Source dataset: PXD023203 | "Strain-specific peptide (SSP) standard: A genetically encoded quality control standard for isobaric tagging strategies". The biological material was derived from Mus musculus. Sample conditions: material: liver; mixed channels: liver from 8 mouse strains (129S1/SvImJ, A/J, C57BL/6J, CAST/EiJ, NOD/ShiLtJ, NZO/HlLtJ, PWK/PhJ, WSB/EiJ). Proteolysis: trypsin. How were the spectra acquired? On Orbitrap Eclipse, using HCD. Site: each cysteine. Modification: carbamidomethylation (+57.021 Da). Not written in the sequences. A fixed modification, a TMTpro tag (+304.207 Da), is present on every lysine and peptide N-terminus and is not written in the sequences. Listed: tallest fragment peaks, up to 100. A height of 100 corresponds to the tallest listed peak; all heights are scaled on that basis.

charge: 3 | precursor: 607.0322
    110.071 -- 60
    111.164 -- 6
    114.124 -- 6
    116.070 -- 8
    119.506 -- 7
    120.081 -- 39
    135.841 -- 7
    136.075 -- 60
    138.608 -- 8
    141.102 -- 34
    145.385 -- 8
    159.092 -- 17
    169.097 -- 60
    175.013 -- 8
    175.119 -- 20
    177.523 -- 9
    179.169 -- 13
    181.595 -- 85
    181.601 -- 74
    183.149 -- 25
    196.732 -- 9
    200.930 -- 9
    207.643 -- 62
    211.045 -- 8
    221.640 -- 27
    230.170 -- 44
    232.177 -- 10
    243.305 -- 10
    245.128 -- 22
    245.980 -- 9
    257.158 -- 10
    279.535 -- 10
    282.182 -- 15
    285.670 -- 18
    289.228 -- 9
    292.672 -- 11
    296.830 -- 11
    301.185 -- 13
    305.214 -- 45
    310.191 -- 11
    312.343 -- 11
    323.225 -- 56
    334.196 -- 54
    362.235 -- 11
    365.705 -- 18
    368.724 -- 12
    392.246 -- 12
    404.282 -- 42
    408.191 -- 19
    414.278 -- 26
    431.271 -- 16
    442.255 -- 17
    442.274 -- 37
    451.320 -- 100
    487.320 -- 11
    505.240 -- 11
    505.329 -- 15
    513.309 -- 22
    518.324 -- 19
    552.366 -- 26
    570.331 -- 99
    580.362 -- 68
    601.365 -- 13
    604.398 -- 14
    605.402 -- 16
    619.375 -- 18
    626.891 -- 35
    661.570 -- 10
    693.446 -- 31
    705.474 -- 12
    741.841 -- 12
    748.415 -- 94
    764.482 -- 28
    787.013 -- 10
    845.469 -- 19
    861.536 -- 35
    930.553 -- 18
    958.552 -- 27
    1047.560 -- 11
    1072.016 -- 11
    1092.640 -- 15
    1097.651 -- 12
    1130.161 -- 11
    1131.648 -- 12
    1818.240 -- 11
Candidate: VNTEPLPAIEK (confidence 99%)
Modifications: only the fixed ones; Formula: C70[13C]14H141N15[15N]4O24; Error: -0.0 ppm; Share of listed intensity explained: 27%
Marked peaks:
  451.32 y(1)
  580.36 y(2)
  693.45 y(3)
  764.48 y(4)
  861.54 y(5)
  431.27 y(5)++
  404.28 b(1)
  518.32 b(2)
  619.38 b(3)
  748.42 b(4)
  845.47 b(5)
  958.55 b(6)
  930.55 a(6)
  282.18 internal LPA
  305.21 cleaved tag